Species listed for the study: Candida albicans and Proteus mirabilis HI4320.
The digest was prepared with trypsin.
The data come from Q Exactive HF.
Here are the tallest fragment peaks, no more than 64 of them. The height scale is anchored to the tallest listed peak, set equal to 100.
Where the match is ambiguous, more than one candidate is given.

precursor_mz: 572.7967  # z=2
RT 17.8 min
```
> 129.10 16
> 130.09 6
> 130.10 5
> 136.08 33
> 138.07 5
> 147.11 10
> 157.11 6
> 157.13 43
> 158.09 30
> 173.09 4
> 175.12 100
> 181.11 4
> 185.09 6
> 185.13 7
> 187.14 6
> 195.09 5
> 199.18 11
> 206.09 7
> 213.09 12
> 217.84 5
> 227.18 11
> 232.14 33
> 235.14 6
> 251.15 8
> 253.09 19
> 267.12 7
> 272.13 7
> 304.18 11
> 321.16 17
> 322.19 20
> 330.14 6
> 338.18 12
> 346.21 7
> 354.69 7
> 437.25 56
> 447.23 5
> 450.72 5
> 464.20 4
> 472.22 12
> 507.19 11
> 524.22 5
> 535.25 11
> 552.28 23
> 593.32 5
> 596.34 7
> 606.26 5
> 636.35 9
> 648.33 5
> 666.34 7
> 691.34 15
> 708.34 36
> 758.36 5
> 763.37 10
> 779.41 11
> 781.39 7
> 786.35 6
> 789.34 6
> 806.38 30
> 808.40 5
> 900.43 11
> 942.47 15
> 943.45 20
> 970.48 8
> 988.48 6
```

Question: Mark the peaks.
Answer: 175.12 = y1; 338.18 = y2; 437.25 = y3; 552.28 = y4; 185.13 = b2; 322.19 = b3; 593.32 = b5; 708.34 = b6; 970.48 = b8; 157.11 = y1-H2O; 158.09 = y1-NH3; 321.16 = y2-NH3; 535.25 = y4-NH3; 806.38 = y6-NH3; 943.45 = y7-NH3; 472.22 = y7-NH3++; 304.18 = b3-H2O; 157.13 = a2; 251.15 = int(LH); 253.09 = int(HD); 272.13 = int(DR); 524.22 = int(HDRD); 136.08 = imm Y

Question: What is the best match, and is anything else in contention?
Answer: {"ALHDRDVYR": "99%"}

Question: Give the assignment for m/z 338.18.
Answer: The identity of the m/z 338.18 peak is y2: the last 2 residues (YR), charge 1+.

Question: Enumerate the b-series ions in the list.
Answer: b2, b3, b5, b6 and b8.